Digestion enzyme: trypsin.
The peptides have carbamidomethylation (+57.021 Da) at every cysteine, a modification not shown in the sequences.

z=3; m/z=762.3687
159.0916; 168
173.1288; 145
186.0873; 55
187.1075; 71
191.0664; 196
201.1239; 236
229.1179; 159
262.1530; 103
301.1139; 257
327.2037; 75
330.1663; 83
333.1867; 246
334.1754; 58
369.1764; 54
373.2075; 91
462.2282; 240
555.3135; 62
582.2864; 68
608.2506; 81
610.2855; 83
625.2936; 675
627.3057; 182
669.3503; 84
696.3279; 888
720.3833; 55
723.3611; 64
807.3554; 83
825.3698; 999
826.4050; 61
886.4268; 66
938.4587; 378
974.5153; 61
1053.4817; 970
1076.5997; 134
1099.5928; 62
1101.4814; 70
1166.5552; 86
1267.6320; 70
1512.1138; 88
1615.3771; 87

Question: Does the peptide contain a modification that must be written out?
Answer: None to report.

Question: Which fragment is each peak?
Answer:
262.1530,y2 +SR
333.1867,y3 +A
462.2282,y4 +E
625.2936,y5 +Y
696.3279,y6 +A
825.3698,y7 +E
938.4587,y8 +L
1053.4817,y9 +D
1166.5552,y10 +I
1267.6320,y11 +T
186.0873,b2 +AN
301.1139,b3 +D
627.3057,b6 +LNV
807.3554,y7-H2O
610.2855,b6-NH3
723.3611,b7-NH3
886.4268,b8-NH3
201.1239,int DL-CO
229.1179,int DL
327.2037,int LNV
330.1663,int DTI

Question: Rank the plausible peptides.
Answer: ANDLNVLYDTIDLEAYEASR (99%)

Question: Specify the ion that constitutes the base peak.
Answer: m/z 825.3698 is due to y7, that is, the last 7 residues (EAYEASR), charge 1+.

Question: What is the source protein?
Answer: CRAL-TRIO domain-containing protein (SMACR_03012, A0A8S8ZM19), residues 87 to 106.

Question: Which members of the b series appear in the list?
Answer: b2, b3 and b6.